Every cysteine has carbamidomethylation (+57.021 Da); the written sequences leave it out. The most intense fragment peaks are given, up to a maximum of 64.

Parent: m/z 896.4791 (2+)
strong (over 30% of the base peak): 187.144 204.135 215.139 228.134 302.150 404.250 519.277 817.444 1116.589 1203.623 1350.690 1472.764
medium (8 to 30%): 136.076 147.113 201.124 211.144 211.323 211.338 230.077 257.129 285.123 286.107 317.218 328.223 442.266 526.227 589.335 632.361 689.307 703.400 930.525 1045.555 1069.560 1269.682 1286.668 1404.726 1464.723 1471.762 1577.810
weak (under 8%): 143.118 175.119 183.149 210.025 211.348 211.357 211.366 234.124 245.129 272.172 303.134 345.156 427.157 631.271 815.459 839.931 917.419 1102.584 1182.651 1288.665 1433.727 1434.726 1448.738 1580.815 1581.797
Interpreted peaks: a2 at 187.144; b2 at 215.139; y12 at 1203.623; y5 at 519.277; y13 at 1350.690; y2 at 204.135; internal LN at 228.134; y11 at 1116.589; y4 at 404.250; y8 at 817.444; y10 at 1045.555; y9 at 930.525; y7 at 703.400; y6 at 632.361; b3 at 328.223; y14 at 1464.723; b4 at 442.266; y15 at 1577.810; b5 at 589.335; internal SI at 201.124; y1 at 147.113; y3 at 317.218
Plausible peptides:
1) TILNFSADLNALN[+0.9840]SIGK (almost certain, 99%)
PTMs: deamidation on N13 | Molecular formula: C79H130N20O27 | Precursor error: +1.2 ppm | Bonds covered: 15 of 16 | Observed mass: 1790.944 Da

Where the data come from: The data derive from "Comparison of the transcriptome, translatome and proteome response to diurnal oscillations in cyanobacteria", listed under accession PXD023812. Taxon: Synechocystis sp. PCC 6803 substr. GT-I. Sample conditions: strain: PCC 6803 substrain GT-I; material: cells; medium: BG-11; setting: turbidostat photobioreactor, artificial day-night light regime, 7% CO2. The sample was digested using trypsin. The fragmentation method was HCD, and the measurements were made on Q Exactive HF.